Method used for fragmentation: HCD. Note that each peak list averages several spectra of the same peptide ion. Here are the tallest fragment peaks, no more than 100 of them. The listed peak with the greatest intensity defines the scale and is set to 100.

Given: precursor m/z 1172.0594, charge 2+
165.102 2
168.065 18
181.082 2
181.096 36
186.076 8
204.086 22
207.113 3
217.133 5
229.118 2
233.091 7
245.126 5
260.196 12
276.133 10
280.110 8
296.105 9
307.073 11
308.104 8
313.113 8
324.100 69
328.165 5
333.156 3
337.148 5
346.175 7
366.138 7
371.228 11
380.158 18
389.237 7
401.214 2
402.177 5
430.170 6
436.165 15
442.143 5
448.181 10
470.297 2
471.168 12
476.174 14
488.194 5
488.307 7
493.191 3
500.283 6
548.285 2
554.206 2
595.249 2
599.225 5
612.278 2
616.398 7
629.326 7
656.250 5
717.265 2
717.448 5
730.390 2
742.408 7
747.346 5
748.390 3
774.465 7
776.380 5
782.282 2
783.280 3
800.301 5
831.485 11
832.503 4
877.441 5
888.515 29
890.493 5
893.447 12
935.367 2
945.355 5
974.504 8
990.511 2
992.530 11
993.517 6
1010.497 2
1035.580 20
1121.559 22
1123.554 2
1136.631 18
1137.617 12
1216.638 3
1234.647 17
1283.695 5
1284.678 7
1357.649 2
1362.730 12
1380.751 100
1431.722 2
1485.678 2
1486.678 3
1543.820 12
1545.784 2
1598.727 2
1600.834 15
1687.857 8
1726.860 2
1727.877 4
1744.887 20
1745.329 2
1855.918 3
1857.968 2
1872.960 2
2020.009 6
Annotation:
y(2): 260.196
y(3): 389.237
y(4): 488.307
y(5): 616.398
y(6): 717.448
y(7): 774.465
y(8): 831.485
y(9): 888.515
y(10): 1035.580
y(11): 1136.631
y(12): 1283.695
y(13): 1380.751
y(14): 1543.820
y(15): 1600.834
y(16): 1687.857
y(17): 1744.887
y(18): 1872.960
y(19): 2020.009
y(19)++: 1010.497
b(2): 324.100
b(3): 471.168
b(4): 599.225
b(5): 656.250
b(7): 800.301
y(3)-H2O: 371.228
y(4)-H2O: 470.297
y(13)-H2O: 1362.730
y(17)-H2O: 1726.860
y(17)-NH3: 1727.877
y(18)-NH3: 1855.918
b(7)-H2O: 782.282
b(7)-NH3: 783.280
b(8)-H2O: 945.355
a(2): 296.105
int. PF-CO: 217.133
int. VE: 229.118
int. PF: 245.126
int. FQ: 276.133
int. C(cam)F-CO: 280.110
int. C(cam)F: 308.104
int. PFT-H2O: 328.165
int. FQG: 333.156
int. PFT: 346.175
int. C(cam)FQ: 436.165
int. C(cam)FQG: 493.191
y(11) 13C: 1137.617
y(12) 13C: 1284.678
ID: YC(cam)FQGSGYPFTFGGGTKVEIK (prob. 99%)
PTMs: carbamidomethylation on C2
Formula: C109H155N25O31S
Theoretical neutral mass: 2342.1042 Da
Residues whose order the peaks leave open: Y1-C2, I20-K21